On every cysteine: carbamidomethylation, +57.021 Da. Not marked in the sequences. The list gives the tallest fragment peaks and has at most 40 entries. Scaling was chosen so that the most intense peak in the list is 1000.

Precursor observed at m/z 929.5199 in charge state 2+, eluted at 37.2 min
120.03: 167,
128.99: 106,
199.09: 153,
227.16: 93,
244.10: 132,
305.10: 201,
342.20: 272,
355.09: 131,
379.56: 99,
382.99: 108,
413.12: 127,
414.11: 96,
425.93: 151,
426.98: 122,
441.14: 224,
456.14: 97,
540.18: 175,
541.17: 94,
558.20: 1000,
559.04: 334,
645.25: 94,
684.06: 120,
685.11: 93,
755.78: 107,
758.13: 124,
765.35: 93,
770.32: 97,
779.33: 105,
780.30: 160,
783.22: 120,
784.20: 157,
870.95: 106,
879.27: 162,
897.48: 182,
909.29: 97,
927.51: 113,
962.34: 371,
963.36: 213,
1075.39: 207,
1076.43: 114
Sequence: LLDVVNEIGSFIPGVTGK
Probability correct: 90%
PTMs: none; Theoretical neutral mass: 1857.0248 Da; Matched intensity: 62%; Backbone bonds with an ion: 8 of 17; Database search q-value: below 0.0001; Protein match: Cerebral cavernous malformation 3 (Ccm3, Q9VF70); Position in protein: 135-152; Taxon: Drosophila melanogaster; Neutral mass: 1857.025 Da; Residues whose order the peaks leave open: N6-E7, G9-I12, P13-V15, T16-K18
Peak annotations: immonium F (120.03), y1-H2O (128.99), a2 (199.09), b2 (227.16), y3 (305.10), b3 (342.20), a4 (413.12), b4 (441.14), b5 (540.18), y6 (558.20), y6 M+1 (559.04), b7-H2O (765.35), b7 (783.22), b8-NH3 (879.27), y10 (962.34), y10 M+1 (963.36), y11 (1075.39), y11 M+1 (1076.43)

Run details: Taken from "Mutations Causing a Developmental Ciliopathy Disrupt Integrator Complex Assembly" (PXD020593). The study's record names Drosophila melanogaster and Homo sapiens. Recorded for this sample: strain: S2. The enzyme used for digestion was trypsin. Note that the instrument was Orbitrap Fusion. Fragment tolerance: 0.5 m/z.